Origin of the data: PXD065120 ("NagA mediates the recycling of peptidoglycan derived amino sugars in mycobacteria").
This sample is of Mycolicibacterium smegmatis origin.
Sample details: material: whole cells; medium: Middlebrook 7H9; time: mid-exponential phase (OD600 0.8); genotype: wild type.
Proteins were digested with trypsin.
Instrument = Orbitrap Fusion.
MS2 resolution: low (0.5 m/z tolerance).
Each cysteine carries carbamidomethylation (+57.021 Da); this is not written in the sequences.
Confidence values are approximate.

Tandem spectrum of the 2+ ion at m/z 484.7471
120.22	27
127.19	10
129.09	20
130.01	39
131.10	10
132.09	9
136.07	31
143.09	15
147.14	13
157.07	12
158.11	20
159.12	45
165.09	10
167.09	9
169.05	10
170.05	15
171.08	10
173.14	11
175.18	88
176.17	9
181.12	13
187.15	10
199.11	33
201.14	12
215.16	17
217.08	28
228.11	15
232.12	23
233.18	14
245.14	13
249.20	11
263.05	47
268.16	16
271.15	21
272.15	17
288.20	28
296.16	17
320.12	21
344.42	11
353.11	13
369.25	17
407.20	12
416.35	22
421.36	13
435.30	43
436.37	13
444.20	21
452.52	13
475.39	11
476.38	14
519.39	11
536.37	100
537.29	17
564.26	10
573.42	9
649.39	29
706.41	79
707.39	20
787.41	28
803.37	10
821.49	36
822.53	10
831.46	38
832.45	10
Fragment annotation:
175.18	y1
288.20	y2
435.30	y3
536.37	y4
649.39	y5
706.41	y6
821.49	y7
263.05	b2
320.12	b3
158.11	y1-NH3
245.14	b2-H2O
436.37	y3 13C
537.29	y4 13C
707.39	y6 13C
822.53	y7 13C
Best match: M[Oxidation]DGLTFLR
Reliability: secure, 99%
PTMs: oxidation on M1
Formula: C42H69N11O13S
Calculated mass: 967.4797 Da
Share of listed intensity explained: 41%
Cleavages seen: 7 of 7
Taxon: Mycolicibacterium smegmatis
Observed mass: 967.480 Da